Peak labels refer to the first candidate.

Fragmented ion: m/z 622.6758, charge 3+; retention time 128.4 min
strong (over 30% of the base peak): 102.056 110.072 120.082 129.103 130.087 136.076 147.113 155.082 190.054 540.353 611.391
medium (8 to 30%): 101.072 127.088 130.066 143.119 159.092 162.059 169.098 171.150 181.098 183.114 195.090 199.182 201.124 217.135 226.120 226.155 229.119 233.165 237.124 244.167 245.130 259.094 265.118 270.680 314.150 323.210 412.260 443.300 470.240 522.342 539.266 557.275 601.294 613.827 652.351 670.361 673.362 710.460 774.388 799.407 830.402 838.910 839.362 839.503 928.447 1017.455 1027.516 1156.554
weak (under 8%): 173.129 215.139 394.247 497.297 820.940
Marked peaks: y1 +K 147.113; y4 +PKA 443.300; y5 +P 540.353; y5²⁺ 270.680; y6 +A 611.391; y7 +V 710.460; y8 +E 839.503; b2 +PG 155.082; b3 +A 226.120; b5 +PF 470.240; b6 +S 557.275; b7 +I 670.361; b8 +E 799.407; b9 +E 928.447; b10 +V 1027.516; b11 +E 1156.554; y1-H2O 129.103; y1-NH3 130.087; y2-NH3 201.124; b6-H2O 539.266; b7-H2O 652.351; a2 127.088; internal AP 169.098; internal PF-CO 217.135; internal PK 226.155; internal EV 229.119; internal PF 245.130; internal EE 259.094; internal PPK 323.210; internal APPK 394.247; E immonium 102.056; F immonium 120.082
Leading candidate: PGAPFSIEEVEVAPPKAK
Match confidence: 99%
Other possibilities: none
Chemical formula: C86H136N20O26
Intensity explained: 60%
Taxon: Homo sapiens
Precursor neutral mass: 1865.006 Da
Order not fixed by the main ion series: P1-G2, P4-F5, P15-A17

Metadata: The sample was sourced from Homo sapiens. Experimental condition: method: Q Exactive, LC-MS/MS. Digestion of the proteins employed trypsin. Fragmented using HCD.